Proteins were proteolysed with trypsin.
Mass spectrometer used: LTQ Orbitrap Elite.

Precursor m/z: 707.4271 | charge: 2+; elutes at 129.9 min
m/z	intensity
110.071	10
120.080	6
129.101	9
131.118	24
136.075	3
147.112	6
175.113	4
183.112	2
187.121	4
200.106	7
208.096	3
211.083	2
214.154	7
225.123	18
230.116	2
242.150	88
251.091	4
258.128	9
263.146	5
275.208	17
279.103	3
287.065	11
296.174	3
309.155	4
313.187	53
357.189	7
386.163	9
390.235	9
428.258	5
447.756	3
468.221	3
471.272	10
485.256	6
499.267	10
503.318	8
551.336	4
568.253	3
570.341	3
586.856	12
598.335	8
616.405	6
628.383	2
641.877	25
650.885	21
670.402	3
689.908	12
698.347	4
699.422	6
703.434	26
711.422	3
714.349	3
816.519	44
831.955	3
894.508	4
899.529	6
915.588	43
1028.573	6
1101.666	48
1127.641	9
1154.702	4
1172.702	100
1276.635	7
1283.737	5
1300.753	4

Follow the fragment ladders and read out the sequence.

In neutral form, the 2+ precursor at m/z 707.4271 has a mass of 1412.840 Da.

y series from the C-terminal end, starting value H2O + H+ (19.018):
y1 147.112: +128.094 = K
y2 275.208: +128.096 = K
y3 390.235: +115.027 = D
y4 503.318: +113.083 = L/I
y5 616.405: +113.087 = L/I
y6 703.434: +87.029 = S
y7 816.519: +113.085 = L/I
y8 915.588: +99.069 = V
y9 1101.666: +186.078 = W
y10 1172.702: +71.036 = A
y11 1300.753: +128.051 = Q
Beyond the last y ion, up to the whole peptide (MH+): 113.09 = L/I

Starting from a proton (1.007), the b series reads from the N-terminus:
b2 242.150: +241.143 = possibly L/I + Q
b3 313.187: +71.037 = A
b4 499.267: +186.080 = W
b5 598.335: +99.068 = V
b6 711.422: +113.087 = L/I

IQAWVLSLLDKK, calculated mass 1412.839 Da, is the peptide that was matched. The masses do not tell L from I, so that choice is not read from the ladders.

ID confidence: almost certain
Peaks accounted for: 129.101 (y1-H2O), 147.112 (y1), 214.154 (a2), 225.123 (b2-NH3), 242.150 (b2), 275.208 (y2), 313.187 (b3), 357.189 (internal AWV), 390.235 (y3), 471.272 (a4), 499.267 (b4), 503.318 (y4), 551.336 (y9^2), 570.341 (a5), 586.856 (y10^2), 598.335 (b5), 616.405 (y5), 641.877 (y11-H2O^2), 650.885 (y11^2), 703.434 (y6), 711.422 (b6), 816.519 (y7), 894.508 (b8-NH3), 915.588 (y8), 1101.666 (y9), 1154.702 (y10-H2O), 1172.702 (y10), 1283.737 (y11-NH3), 1300.753 (y11)